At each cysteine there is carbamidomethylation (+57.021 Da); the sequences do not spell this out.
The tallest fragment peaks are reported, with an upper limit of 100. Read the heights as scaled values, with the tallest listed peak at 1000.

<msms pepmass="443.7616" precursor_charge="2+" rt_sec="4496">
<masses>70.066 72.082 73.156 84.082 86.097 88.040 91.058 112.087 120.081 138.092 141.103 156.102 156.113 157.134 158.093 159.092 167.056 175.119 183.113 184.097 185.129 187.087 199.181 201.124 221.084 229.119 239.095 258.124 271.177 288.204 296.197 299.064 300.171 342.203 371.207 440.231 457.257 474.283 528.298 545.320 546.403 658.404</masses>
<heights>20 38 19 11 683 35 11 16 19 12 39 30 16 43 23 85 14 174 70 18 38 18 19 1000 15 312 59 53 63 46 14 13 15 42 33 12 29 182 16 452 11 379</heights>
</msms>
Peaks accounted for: 201.124 = a2, 86.097 = immonium L/I, 545.320 = y4, 658.404 = y5, 229.119 = b2, 474.283 = y3, 175.119 = y1, 159.092 = immonium W, 271.177 = y2-NH3, 258.124 = int(AW), 288.204 = y2, 157.134 = int(LA-CO), 342.203 = b3, 185.129 = int(LA), 88.040 = a1, 371.207 = int(LAW), 457.257 = y3-NH3, 158.093 = y1-NH3, 528.298 = y4-NH3, 112.087 = immonium R-NH3, 300.171 = int(WL)
Ranked matches:
#1 DLLAWLR	very high
Modified residues: none
Molecular formula: C42H67N11O10
Monoisotopic mass: 885.5072 Da
Matched intensity: 89%
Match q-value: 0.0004
Neutral mass: 885.509 Da
Residues whose order the peaks leave open: D1-L2

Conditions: The proteins were cleaved with trypsin. The fragmentation method was HCD.